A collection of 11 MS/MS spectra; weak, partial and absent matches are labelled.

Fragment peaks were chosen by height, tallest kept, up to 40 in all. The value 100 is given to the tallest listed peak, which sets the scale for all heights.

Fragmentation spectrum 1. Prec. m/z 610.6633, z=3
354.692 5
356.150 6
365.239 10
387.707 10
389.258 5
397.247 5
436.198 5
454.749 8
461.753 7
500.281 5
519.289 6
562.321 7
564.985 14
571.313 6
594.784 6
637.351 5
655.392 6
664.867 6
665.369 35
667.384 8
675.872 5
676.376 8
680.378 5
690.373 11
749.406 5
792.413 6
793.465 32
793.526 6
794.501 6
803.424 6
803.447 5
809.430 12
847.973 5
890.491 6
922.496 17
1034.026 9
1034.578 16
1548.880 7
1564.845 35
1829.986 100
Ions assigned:
354.69	b6 2+
365.24	b3
389.26	y3
454.75	b8 2+
461.75	y7 2+
500.28	y4-H2O
564.99	y14 3+
665.37	y5
675.87	y11 2+
676.38	y11 2+ iso1
690.37	b6-H2O
792.41	b7-NH3
793.47	y6
809.43	b7
890.49	b8-H2O
922.50	y7
1564.85	y13
1829.99	prec
ID: HKVDIDTVEKFETLR (high)
Calculated mass: 1828.9683 Da | Residues the ladder does not order: I5-D6, F11-E12, T13-R15

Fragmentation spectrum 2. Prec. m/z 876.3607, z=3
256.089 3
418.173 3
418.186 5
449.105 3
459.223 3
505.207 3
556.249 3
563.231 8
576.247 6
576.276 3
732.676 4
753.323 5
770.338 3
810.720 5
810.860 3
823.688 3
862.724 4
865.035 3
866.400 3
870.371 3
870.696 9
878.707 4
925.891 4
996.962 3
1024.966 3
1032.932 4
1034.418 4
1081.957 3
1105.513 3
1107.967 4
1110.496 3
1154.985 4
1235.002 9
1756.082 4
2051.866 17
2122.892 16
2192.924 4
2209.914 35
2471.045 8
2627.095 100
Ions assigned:
418.17	b4
505.21	b5
563.23	y5
576.25	b6
753.32	y13 2+
866.40	y8
870.37	prec-H2O 3+
870.70	prec-NH3 3+
925.89	y16 2+
1032.93	b19 2+
1154.99	y21 2+
1235.00	y22 2+
2122.89	y19
2209.91	y20
ID: GTC[+57.0215]VSASNC[+57.0215]ANVC[+57.0215]HNEGFVGGNC[+57.0215]R (fairly high)
Calculated mass: 2626.0530 Da | Protein's organism: Arabidopsis thaliana | Residues the ladder does not order: G1-T2, S7-N8, C9-N11, V12-E16, G17-V19, G20-R24

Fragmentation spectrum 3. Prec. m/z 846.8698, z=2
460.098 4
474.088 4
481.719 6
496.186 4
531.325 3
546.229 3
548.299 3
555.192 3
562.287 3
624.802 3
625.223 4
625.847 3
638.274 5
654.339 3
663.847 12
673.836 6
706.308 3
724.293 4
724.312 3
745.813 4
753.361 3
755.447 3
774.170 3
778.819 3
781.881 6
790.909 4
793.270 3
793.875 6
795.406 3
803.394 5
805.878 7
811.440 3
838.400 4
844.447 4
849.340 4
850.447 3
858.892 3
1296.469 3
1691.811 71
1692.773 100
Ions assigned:
496.19	b5
625.22	b6
724.29	b7
ID: GHDGEEVTETQDFTK (low)

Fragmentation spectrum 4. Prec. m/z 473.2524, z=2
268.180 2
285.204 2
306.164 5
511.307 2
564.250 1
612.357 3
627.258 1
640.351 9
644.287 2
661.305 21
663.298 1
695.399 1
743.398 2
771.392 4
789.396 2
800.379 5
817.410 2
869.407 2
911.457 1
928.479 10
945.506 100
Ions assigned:
268.18	b2-NH3
285.20	b2
306.16	y2
511.31	b4
564.25	y4
612.36	a5
640.35	b5
644.29	y5-NH3
661.31	y5
743.40	a6
771.39	b6
800.38	y6-NH3
817.41	y6
945.51	prec
ID: KRPEEMR (high)
Calculated mass: 944.4862 Da | Residues the ladder does not order: none

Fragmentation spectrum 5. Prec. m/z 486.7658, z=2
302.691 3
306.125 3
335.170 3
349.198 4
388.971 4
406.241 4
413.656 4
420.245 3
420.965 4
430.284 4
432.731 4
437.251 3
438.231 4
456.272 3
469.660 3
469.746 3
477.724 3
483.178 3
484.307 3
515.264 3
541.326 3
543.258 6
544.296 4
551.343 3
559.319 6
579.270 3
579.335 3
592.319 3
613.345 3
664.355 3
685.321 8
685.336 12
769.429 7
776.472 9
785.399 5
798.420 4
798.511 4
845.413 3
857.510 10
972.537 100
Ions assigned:
420.25	y8-H2O 2+
430.28	y4
515.26	a5
541.33	y5-H2O
543.26	b5
559.32	y5
685.32	b7
769.43	y7-NH3
798.42	b8
857.51	y8
972.54	prec
ID: DAAREAALR (high)
Calculated mass: 971.5148 Da | Residues the ladder does not order: A2-R4

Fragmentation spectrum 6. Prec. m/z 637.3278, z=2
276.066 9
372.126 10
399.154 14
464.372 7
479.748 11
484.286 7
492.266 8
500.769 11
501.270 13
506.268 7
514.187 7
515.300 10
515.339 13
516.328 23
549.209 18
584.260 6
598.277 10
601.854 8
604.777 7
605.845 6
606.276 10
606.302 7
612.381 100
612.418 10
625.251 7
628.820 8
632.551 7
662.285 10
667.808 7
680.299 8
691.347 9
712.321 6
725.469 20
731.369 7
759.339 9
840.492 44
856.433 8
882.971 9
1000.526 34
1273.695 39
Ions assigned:
276.07	int(C[+57.0215]D)
500.77	y9 2+
501.27	y9 2+ iso1
549.21	b5
612.38	y6
628.82	prec-NH3 2+
662.29	b6
725.47	y7
759.34	b7
840.49	y8
1000.53	y9
ID: SSVC[+57.0215]DIPPTGIK (fairly high)
Calculated mass: 1272.6384 Da | Residues the ladder does not order: S1-V3, P8-K12

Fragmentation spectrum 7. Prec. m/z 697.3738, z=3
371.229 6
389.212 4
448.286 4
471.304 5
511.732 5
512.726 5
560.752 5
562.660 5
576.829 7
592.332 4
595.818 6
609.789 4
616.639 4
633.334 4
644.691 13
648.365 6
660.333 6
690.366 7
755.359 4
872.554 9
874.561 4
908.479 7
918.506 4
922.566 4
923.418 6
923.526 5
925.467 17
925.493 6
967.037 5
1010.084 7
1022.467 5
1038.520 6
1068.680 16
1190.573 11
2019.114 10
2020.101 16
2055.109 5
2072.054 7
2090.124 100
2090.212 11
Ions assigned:
371.23	y3-H2O
511.73	b9 2+
609.79	b11 2+
872.55	y7
1068.68	y9
ID: ASSEEHLMHPVLIEKIEK (low)

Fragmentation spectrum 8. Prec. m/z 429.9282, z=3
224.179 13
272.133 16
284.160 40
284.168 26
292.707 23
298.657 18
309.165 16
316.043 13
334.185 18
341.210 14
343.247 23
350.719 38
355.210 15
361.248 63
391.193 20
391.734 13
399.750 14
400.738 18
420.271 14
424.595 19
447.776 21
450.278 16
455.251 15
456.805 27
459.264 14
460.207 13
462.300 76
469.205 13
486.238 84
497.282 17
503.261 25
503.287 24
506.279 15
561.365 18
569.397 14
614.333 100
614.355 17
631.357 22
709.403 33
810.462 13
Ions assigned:
272.13	b2
298.66	b5-H2O 2+
355.21	b6-H2O 2+
361.25	y3
450.28	y8-H2O 2+
462.30	y4
469.21	b4-NH3
486.24	b4
506.28	b9-NH3 2+
561.37	y5
614.33	b5
709.40	b6-H2O
ID: DRVDKLVTTLK (high)
Calculated mass: 1286.7558 Da | Protein's organism: Arabidopsis thaliana | Residues the ladder does not order: D1-R2, V3-D4, T9-K11

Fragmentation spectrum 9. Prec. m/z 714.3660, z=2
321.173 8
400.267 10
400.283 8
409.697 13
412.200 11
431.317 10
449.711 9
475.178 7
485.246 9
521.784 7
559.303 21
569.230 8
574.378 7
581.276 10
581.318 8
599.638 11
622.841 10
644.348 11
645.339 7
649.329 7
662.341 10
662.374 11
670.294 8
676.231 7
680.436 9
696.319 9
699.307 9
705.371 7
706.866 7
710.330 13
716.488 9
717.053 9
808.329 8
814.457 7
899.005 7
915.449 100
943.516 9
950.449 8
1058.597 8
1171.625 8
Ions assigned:
400.27	y3
644.35	y5
705.37	prec-H2O 2+
943.52	y7
1171.63	y9
ID: NAALDLWDEPKR (fairly high)
Calculated mass: 1426.7205 Da | Residues the ladder does not order: N1-A3, L4-D5, L6-W7, D8-E9, P10-R12

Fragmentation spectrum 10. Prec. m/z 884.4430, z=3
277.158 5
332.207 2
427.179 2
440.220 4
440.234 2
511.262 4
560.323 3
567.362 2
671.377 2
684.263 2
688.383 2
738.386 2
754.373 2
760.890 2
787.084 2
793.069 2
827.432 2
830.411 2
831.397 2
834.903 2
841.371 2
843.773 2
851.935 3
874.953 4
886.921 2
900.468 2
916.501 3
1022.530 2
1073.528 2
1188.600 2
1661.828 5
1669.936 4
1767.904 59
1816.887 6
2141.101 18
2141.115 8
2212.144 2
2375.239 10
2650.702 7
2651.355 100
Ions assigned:
277.16	b2
440.22	b3
511.26	b4
560.32	y4
688.38	y5
916.50	y7
1022.53	y17 2+
1816.89	y15
2141.10	y18
2212.14	y19
2651.36	prec
ID: IYYAPVKPLEEDTSEVEQQKER (fairly high)
Calculated mass: 2650.3126 Da | Residues the ladder does not order: I1-Y2, V6-K7, P8-E15, V16-E17, Q19-R22

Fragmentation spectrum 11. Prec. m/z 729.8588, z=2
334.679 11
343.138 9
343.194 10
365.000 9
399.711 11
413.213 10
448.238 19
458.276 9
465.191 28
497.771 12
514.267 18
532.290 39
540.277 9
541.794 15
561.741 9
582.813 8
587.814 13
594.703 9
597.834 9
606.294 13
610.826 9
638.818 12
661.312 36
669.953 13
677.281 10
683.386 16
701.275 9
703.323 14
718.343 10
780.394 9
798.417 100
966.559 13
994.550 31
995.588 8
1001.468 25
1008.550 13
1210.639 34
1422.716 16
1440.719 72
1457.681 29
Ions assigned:
399.71	b7 2+
448.24	b8 2+
458.28	b4
465.19	y4
497.77	b9 2+
532.29	b10-H2O 2+
661.31	y6
683.39	b6
780.39	b7-H2O
798.42	b7
994.55	b9
1001.47	y9
1210.64	b11
ID: RISTPQDPVSETE (fairly high)
Calculated mass: 1457.6998 Da | Residues the ladder does not order: R1-T4, P5-Q6, S10-E11, T12-E13

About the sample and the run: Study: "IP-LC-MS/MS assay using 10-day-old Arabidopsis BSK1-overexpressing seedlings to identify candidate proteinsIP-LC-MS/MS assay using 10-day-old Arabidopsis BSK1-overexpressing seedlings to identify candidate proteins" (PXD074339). This sample is of Arabidopsis thaliana origin. Protein cleavage by trypsin. The instrument was timsTOF Pro, and the fragmentation method was CID.